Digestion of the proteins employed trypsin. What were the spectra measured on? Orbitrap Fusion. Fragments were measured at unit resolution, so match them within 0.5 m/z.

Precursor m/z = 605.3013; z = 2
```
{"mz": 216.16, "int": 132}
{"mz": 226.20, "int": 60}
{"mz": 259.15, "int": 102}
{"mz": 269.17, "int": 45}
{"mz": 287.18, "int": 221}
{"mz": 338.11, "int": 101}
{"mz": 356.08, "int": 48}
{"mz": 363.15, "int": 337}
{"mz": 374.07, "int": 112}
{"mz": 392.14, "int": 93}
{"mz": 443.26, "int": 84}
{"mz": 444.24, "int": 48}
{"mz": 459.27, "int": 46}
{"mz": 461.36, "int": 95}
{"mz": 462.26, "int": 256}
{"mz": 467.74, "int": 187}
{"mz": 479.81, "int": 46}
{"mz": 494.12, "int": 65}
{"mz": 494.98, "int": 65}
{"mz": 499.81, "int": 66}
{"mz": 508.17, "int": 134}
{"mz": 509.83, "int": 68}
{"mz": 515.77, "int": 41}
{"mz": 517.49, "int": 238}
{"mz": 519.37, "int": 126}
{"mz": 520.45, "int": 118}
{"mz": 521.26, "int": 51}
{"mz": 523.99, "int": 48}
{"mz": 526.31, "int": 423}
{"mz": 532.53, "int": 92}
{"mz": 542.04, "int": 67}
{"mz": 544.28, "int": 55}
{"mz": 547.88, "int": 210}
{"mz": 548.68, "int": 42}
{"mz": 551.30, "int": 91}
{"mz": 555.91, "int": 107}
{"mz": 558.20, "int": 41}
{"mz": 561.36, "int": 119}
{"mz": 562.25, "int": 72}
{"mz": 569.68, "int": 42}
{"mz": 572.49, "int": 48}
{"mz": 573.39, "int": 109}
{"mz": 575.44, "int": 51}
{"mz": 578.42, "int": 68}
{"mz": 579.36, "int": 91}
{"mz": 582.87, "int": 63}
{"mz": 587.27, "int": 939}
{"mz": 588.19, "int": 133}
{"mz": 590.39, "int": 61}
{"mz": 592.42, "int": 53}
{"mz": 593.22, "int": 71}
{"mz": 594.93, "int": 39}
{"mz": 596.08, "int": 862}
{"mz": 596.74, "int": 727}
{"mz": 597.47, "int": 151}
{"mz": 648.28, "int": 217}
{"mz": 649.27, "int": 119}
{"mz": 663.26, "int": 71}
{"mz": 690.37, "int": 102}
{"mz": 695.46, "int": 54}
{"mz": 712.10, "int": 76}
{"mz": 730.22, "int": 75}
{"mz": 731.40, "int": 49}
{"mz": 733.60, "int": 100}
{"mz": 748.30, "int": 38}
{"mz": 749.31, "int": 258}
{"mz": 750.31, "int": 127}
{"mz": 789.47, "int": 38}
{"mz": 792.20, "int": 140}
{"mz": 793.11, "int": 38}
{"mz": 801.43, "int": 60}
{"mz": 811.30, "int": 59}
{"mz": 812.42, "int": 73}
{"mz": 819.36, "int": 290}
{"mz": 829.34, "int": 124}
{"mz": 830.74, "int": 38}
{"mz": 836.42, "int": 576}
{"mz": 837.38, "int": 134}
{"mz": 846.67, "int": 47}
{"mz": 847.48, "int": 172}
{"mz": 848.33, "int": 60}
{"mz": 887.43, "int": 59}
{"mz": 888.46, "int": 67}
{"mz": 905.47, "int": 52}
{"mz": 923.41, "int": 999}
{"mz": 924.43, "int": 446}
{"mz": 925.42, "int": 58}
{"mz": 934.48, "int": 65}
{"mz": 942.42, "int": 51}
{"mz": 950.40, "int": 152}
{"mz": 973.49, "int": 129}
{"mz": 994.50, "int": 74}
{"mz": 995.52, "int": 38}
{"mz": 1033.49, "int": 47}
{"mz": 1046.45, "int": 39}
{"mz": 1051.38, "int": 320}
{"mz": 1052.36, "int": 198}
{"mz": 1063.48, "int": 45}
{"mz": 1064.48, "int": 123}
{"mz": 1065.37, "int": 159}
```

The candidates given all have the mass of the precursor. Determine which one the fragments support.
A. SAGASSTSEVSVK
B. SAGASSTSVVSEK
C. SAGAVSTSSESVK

The answer is SAGASSTSVVSEK, option B.

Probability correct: 0.99
Ion assignments:
216.16  b3+
259.15  a4+
269.17  b4-H2O+
287.18  b4+
356.08  b5-H2O+
363.15  y3+
374.07  b5+
462.26  y4+
526.31  y11++
561.36  y5+
596.08  prec-H2O++
648.28  y6+
730.22  b9-H2O+
748.30  b9+
749.31  y7+
750.31  y7+ isotope
819.36  y8-NH3+ or a10+
829.34  b10-H2O+
836.42  y8+
837.38  y8+ isotope
847.48  b10+
848.33  b10+ isotope
905.47  y9-H2O+
923.41  y9+
924.43  y9+ isotope
934.48  b11+
994.50  y10+
995.52  y10+ isotope
1033.49  y11-H2O+
1051.38  y11+
1052.36  y11+ isotope
1063.48  b12+